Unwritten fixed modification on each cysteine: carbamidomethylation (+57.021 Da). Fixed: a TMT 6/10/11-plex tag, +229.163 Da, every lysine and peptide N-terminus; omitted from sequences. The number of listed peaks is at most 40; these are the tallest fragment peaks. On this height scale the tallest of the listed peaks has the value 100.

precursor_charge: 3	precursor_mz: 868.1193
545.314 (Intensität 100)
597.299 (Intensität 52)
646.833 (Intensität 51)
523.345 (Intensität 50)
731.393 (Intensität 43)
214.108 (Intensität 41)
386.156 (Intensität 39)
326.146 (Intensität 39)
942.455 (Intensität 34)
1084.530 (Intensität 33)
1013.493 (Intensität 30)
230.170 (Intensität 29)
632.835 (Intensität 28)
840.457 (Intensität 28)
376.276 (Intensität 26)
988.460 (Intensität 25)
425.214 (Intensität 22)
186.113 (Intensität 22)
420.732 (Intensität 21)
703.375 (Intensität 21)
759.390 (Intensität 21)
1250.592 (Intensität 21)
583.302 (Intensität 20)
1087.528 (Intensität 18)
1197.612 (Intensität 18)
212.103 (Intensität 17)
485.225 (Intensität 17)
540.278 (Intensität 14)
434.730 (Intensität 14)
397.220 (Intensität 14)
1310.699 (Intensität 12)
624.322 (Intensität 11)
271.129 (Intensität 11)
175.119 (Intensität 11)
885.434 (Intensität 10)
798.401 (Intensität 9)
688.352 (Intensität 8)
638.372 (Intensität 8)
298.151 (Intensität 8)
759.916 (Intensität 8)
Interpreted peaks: 376.276 (y1) | 523.345 (y2) | 638.372 (y3) | 798.401 (y4) | 885.434 (y5) | 942.455 (y6) | 1013.493 (y7) | 1084.530 (y8) | 1197.612 (y9) | 1310.699 (y10) | 545.314 (b3) | 731.393 (b4) | 434.730 (b5^2) | 540.278 (b7^2) | 597.299 (b8^2) | 646.833 (b9^2) | 703.375 (b10^2) | 759.916 (b11^2) | 212.103 (internal-PN) | 326.146 (internal-PNN) | 425.214 (internal-PNNV) | 230.170 (cleaved tag)
Peptide: SLDWHPNNVLLAAGSCDFK
Probability correct: 99%
Other candidates: none
Elemental formula: C111[13C]8H182N28[15N]2O33S
Theoretical neutral mass: 2601.3415 Da
Precursor error: -2.1 ppm
Share of listed intensity explained: 64%
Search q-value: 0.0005

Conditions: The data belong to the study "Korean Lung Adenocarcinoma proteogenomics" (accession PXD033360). In terms of species, the sample is from Homo sapiens. Recorded for this sample: material: lung tissue; clinical group: never-smoker lung adenocarcinoma without EGFR or ALK alteration; extract: tryptic peptides, high-pH reversed-phase fraction, global proteome; fraction: 9. Proteolysis was carried out with trypsin. Peptides were fragmented with HCD and the spectra were recorded on Q Exactive.